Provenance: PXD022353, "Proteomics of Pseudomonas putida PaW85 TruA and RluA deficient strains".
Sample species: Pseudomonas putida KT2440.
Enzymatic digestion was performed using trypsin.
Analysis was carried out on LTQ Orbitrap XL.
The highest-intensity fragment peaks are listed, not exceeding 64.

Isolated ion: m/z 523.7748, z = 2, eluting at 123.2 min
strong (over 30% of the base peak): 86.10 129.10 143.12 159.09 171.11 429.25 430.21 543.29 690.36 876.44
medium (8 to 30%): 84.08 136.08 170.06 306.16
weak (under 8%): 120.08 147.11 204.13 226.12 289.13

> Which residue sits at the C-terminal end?
Lysine (K).

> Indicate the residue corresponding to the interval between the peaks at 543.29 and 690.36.
The gap is 147.07, which matches phenylalanine (F), residue mass 147.07.

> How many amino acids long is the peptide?
Number of residues: 9.

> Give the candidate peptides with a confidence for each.
AVWFNPQGK
Estimated probability: 0.99
Competing matches: none close

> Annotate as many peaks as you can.
84.08 imm(K-NH3), 120.08 imm(F), 129.10 y1-H2O, 143.12 a2, 147.11 y1, 159.09 imm(W), 171.11 b2, 204.13 y2, 226.12 int. PQ, 429.25 y4, 430.21 y7-NH3^2, 543.29 y5, 690.36 y6, 876.44 y7

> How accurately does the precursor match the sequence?
The expected m/z is 523.7745, making the error +0.5 ppm.

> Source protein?
(S)-2-haloacid dehalogenase (had, Q88CF0), residues 197 to 205.

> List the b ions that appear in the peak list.
b2.

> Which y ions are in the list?
y1, y2, y4, y5, y6 and y7.